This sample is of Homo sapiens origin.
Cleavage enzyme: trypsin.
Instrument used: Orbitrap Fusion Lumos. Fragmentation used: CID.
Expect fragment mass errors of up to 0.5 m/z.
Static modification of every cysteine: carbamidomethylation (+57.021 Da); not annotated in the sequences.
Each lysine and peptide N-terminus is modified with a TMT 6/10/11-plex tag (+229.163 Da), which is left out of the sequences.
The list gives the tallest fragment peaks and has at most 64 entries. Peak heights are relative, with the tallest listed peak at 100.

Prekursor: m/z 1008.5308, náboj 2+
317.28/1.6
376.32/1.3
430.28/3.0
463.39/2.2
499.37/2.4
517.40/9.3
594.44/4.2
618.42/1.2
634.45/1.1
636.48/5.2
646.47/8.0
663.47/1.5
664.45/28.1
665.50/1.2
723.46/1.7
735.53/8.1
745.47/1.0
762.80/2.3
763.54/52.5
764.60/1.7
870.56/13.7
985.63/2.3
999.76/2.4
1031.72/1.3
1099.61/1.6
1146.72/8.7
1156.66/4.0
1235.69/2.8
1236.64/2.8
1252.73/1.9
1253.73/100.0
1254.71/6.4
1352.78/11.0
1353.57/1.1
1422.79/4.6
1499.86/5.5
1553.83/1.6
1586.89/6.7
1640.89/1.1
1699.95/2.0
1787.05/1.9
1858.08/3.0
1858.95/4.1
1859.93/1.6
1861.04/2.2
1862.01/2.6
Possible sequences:
1. SLSFVPGNDFEMSK (confident)
Precursor mass error: +1.5 ppm
Matched intensity: 91%
Backbone bonds with an ion: 12 of 13
Assigned peaks: 317.28 = b1, 376.32 = y1, 430.28 = b2, 463.39 = y2, 499.37 = b3-H2O, 517.40 = b3, 594.44 = y3, 636.48 = a4, 646.47 = b4-H2O, 664.45 = b4, 665.50 = b4 13C, 723.46 = y4, 735.53 = a5, 763.54 = b5, 764.60 = b5 13C, 870.56 = y5, 985.63 = y6, 999.76 = precursor-H2O++, 1031.72 = b8, 1146.72 = b9, 1156.66 = y8, 1235.69 = y9-H2O, 1253.73 = y9, 1254.71 = y9 13C, 1352.78 = y10, 1422.79 = b11, 1499.86 = y11, 1553.83 = b12, 1586.89 = y12, 1640.89 = b13, 1699.95 = y13